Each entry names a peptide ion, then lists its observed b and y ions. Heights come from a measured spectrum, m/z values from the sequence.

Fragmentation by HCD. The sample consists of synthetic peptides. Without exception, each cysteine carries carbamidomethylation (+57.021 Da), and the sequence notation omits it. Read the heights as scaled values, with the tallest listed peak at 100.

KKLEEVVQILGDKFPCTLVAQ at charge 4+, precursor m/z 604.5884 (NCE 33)
Masse 129.102 Int. 38 b2^2 | Masse 147.076 Int. 100 y1 | Masse 218.114 Int. 41 y2 |
Masse 257.197 Int. 6 b2 | Masse 317.182 Int. 1 y3 | Masse 364.221 Int. 5 b6^2 |
Masse 370.281 Int. 4 b3 | Masse 394.248 Int. 4 b10^3 | Masse 413.755 Int. 14 b7^2 |
Masse 477.785 Int. 68 b8^2 | Masse 499.324 Int. 4 b4 | Masse 534.327 Int. 87 b9^2 |
Masse 575.670 Int. 5 b15^3 | Masse 590.869 Int. 67 b10^2 | Masse 618.308 Int. 1 y11^2 |
Masse 619.379 Int. 9 b11^2 | Masse 628.366 Int. 10 b5 | Masse 629.013 Int. 9 b16^3 |
Masse 662.696 Int. 9 b17^3 | Masse 676.893 Int. 6 b12^2 | Masse 727.435 Int. 23 b6 |
Masse 740.940 Int. 5 b13^2 | Masse 814.475 Int. 16 b14^2 | Masse 826.503 Int. 24 b7 |
Masse 894.490 Int. 77 y16^2 | Masse 943.016 Int. 10 b16^2 | Masse 954.562 Int. 24 b8 |
Masse 993.540 Int. 52 b17^2 | Masse 1050.082 Int. 44 b18^2 | Masse 1067.646 Int. 19 b9 |
Masse 1180.730 Int. 5 b10

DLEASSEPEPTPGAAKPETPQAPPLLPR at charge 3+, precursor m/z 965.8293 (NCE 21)
Masse 229.118 Int. 5 b2 | Masse 272.172 Int. 1 y2 | Masse 358.161 Int. 7 b3 |
Masse 429.198 Int. 9 b4 | Masse 494.801 Int. 5 y9^2 | Masse 516.230 Int. 8 b5 |
Masse 603.262 Int. 2 b6 | Masse 658.372 Int. 4 y12^2 | Masse 692.445 Int. 5 y6 |
Masse 722.420 Int. 7 y13^2 | Masse 732.305 Int. 15 b7 | Masse 757.938 Int. 2 y14^2 |
Masse 870.494 Int. 15 y17^2 | Masse 958.400 Int. 3 b9 | Masse 969.544 Int. 15 y19^2 |
Masse 988.594 Int. 4 y9 | Masse 1034.065 Int. 1 y20^2 | Masse 1082.592 Int. 100 y21^2 |
Masse 1102.521 Int. 2 b22^2 | Masse 1147.113 Int. 9 y22^2 | Masse 1156.500 Int. 3 b11 |
Masse 1190.629 Int. 11 y23^2 | Masse 1234.145 Int. 10 y24^2 | Masse 1269.664 Int. 4 y25^2 |
Masse 1315.737 Int. 3 y12

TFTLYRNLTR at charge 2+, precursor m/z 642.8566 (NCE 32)
Masse 175.119 Int. 100 y1 | Masse 249.123 Int. 65 b2 | Masse 276.167 Int. 12 y2 |
Masse 350.171 Int. 36 b3 | Masse 389.251 Int. 7 y3 | Masse 411.733 Int. 3 y6^2 |
Masse 463.255 Int. 4 b4 | Masse 468.275 Int. 9 y7^2 | Masse 503.294 Int. 25 y4 |
Masse 518.799 Int. 16 y8^2 | Masse 592.333 Int. 16 y9^2 | Masse 626.318 Int. 4 b5 |
Masse 659.395 Int. 3 y5 | Masse 782.420 Int. 10 b6 | Masse 822.458 Int. 4 y6 |
Masse 896.462 Int. 7 b7 | Masse 1009.547 Int. 9 b8 | Masse 1036.590 Int. 3 y8 |
Masse 1110.594 Int. 32 b9

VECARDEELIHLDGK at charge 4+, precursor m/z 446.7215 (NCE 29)
Masse 147.113 Int. 11 y1 | Masse 204.134 Int. 100 y2 | Masse 229.118 Int. 26 b2 |
Masse 285.156 Int. 43 y5^2 | Masse 319.161 Int. 24 y3 | Masse 341.698 Int. 15 y6^2 |
Masse 398.240 Int. 8 y7^2 | Masse 432.245 Int. 40 y4 | Masse 462.761 Int. 3 y8^2 |
Masse 465.912 Int. 9 y12^3 | Masse 495.203 Int. 1 b8^2 | Masse 519.256 Int. 87 y13^3 |
Masse 527.282 Int. 4 y9^2 | Masse 562.270 Int. 91 y14^3 | Masse 569.304 Int. 82 y5 |
Masse 662.846 Int. 3 y11^2 | Masse 676.817 Int. 51 b11^2 | Masse 682.388 Int. 30 y6 |
Masse 698.365 Int. 15 y12^2 | Masse 778.380 Int. 8 y13^2 | Masse 795.472 Int. 9 y7 |
Masse 924.515 Int. 2 y8 | Masse 989.399 Int. 7 b8 | Masse 1102.483 Int. 3 b9

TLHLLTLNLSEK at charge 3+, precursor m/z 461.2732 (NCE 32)
Masse 147.113 Int. 30 y1 | Masse 215.139 Int. 11 b2 | Masse 238.639 Int. 2 y4^2 |
Masse 276.155 Int. 21 y2 | Masse 289.687 Int. 2 b5^2 | Masse 340.211 Int. 5 b6^2 |
Masse 352.198 Int. 78 b3 | Masse 363.187 Int. 89 y3 | Masse 459.269 Int. 1 y8^2 |
Masse 465.282 Int. 66 b4 | Masse 476.271 Int. 53 y4 | Masse 578.366 Int. 43 b5 |
Masse 584.340 Int. 2 y10^2 | Masse 590.314 Int. 100 y5 | Masse 679.414 Int. 45 b6 |
Masse 703.398 Int. 22 y6 | Masse 792.498 Int. 5 b7 | Masse 804.446 Int. 11 y7 |
Masse 906.541 Int. 6 b8 | Masse 917.530 Int. 3 y8 | Masse 1030.614 Int. 2 y9

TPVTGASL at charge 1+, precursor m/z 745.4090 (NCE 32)
Masse 199.108 Int. 55 b2 | Masse 219.134 Int. 33 y2 | Masse 290.171 Int. 8 y3 |
Masse 298.176 Int. 100 b3 | Masse 347.193 Int. 3 y4 | Masse 399.224 Int. 56 b4 |
Masse 448.240 Int. 41 y5 | Masse 456.245 Int. 24 b5 | Masse 527.282 Int. 40 b6 |
Masse 547.309 Int. 4 y6 | Masse 614.314 Int. 17 b7 | Masse 644.361 Int. 21 y7

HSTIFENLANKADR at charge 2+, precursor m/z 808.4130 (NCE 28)
Masse 175.119 Int. 44 y1 | Masse 225.098 Int. 100 b2 | Masse 290.146 Int. 4 y2 |
Masse 326.146 Int. 22 b3 | Masse 361.183 Int. 16 y3 | Masse 439.230 Int. 29 b4 |
Masse 489.278 Int. 9 y4 | Masse 586.298 Int. 18 b5 | Masse 589.302 Int. 7 y10^2 |
Masse 603.321 Int. 13 y5 | Masse 645.844 Int. 4 y11^2 | Masse 674.358 Int. 22 y6 |
Masse 696.367 Int. 24 y12^2 | Masse 715.341 Int. 16 b6 | Masse 739.884 Int. 69 y13^2 |
Masse 787.442 Int. 11 y7 | Masse 829.384 Int. 7 b7 | Masse 901.485 Int. 36 y8 |
Masse 942.468 Int. 9 b8 | Masse 1013.505 Int. 11 b9 | Masse 1030.528 Int. 42 y9 |
Masse 1177.596 Int. 76 y10 | Masse 1255.643 Int. 4 b11 | Masse 1290.680 Int. 27 y11 |
Masse 1391.728 Int. 62 y12 | Masse 1441.707 Int. 18 b13 | Masse 1478.760 Int. 29 y13

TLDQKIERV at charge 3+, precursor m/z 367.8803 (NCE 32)
Masse 118.086 Int. 5 y1 | Masse 215.139 Int. 11 b2 | Masse 274.187 Int. 20 y2 |
Masse 322.708 Int. 11 y5^2 | Masse 330.166 Int. 1 b3 | Masse 386.737 Int. 5 y6^2 |
Masse 403.230 Int. 44 y3 | Masse 444.251 Int. 19 y7^2 | Masse 500.793 Int. 6 y8^2 |
Masse 516.314 Int. 100 y4 | Masse 644.409 Int. 58 y5 | Masse 772.468 Int. 9 y6 |
Masse 887.495 Int. 9 y7

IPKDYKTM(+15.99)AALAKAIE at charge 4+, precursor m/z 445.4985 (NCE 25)
Masse 148.060 Int. 44 y1 | Masse 211.144 Int. 7 b2 | Masse 261.145 Int. 6 y2 |
Masse 266.160 Int. 3 y5^2 | Masse 322.703 Int. 11 y6^2 | Masse 331.841 Int. 6 b8^3 |
Masse 332.182 Int. 6 y3 | Masse 339.239 Int. 4 b3 | Masse 355.520 Int. 35 b9^3 |
Masse 379.199 Int. 10 b10^3 | Masse 454.266 Int. 13 b4 | Masse 460.277 Int. 26 y4 |
Masse 483.271 Int. 4 b13^3 | Masse 497.257 Int. 11 b8^2 | Masse 506.950 Int. 35 b14^3 |
Masse 517.781 Int. 1 y10^2 | Masse 523.617 Int. 5 y14^3 | Masse 531.314 Int. 81 y5 |
Masse 532.776 Int. 100 b9^2 | Masse 544.644 Int. 16 b15^3 | Masse 555.968 Int. 97 y15^3 |
Masse 568.294 Int. 76 b10^2 | Masse 581.829 Int. 2 y11^2 | Masse 617.329 Int. 3 b5 |
Masse 624.836 Int. 15 b11^2 | Masse 644.398 Int. 62 y6 | Masse 660.355 Int. 15 b12^2 |
Masse 663.360 Int. 3 y12^2 | Masse 715.435 Int. 4 y7 | Masse 720.874 Int. 8 y13^2 |
Masse 724.403 Int. 9 b13^2 | Masse 745.424 Int. 1 b6 | Masse 759.921 Int. 13 b14^2 |
Masse 784.921 Int. 3 y14^2 | Masse 786.472 Int. 1 y8

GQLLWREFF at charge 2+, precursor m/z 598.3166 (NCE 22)
Masse 166.086 Int. 25 y1 | Masse 186.087 Int. 77 b2 | Masse 299.171 Int. 74 b3 |
Masse 313.155 Int. 16 y2 | Masse 412.255 Int. 26 b4 | Masse 442.197 Int. 1 y3 |
Masse 442.243 Int. 2 b7^2 | Masse 449.235 Int. 2 y6^2 | Masse 505.777 Int. 15 y7^2 |
Masse 515.777 Int. 22 b8^2 | Masse 569.806 Int. 3 y8^2 | Masse 754.436 Int. 9 b6 |
Masse 784.378 Int. 100 y5 | Masse 883.478 Int. 20 b7 | Masse 897.462 Int. 89 y6 |
Masse 1010.546 Int. 75 y7 | Masse 1030.547 Int. 27 b8

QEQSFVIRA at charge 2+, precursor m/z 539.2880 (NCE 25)
Masse 246.156 Int. 49 y2 | Masse 258.108 Int. 35 b2 | Masse 359.240 Int. 71 y3 |
Masse 386.167 Int. 9 b3 | Masse 410.737 Int. 15 y7^2 | Masse 458.309 Int. 94 y4 |
Masse 473.199 Int. 3 b4 | Masse 494.764 Int. 8 b8^2 | Masse 605.377 Int. 60 y5 |
Masse 620.267 Int. 3 b5 | Masse 692.409 Int. 100 y6 | Masse 820.468 Int. 66 y7 |
Masse 949.510 Int. 13 y8

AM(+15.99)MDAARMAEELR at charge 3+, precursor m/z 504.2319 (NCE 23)
Masse 219.080 Int. 12 b2 | Masse 288.203 Int. 3 y2 | Masse 350.120 Int. 1 b3 |
Masse 488.256 Int. 3 y8^2 | Masse 523.774 Int. 8 y9^2 | Masse 546.288 Int. 2 y4 |
Masse 581.288 Int. 17 y10^2 | Masse 646.808 Int. 100 y11^2 | Masse 720.326 Int. 5 y12^2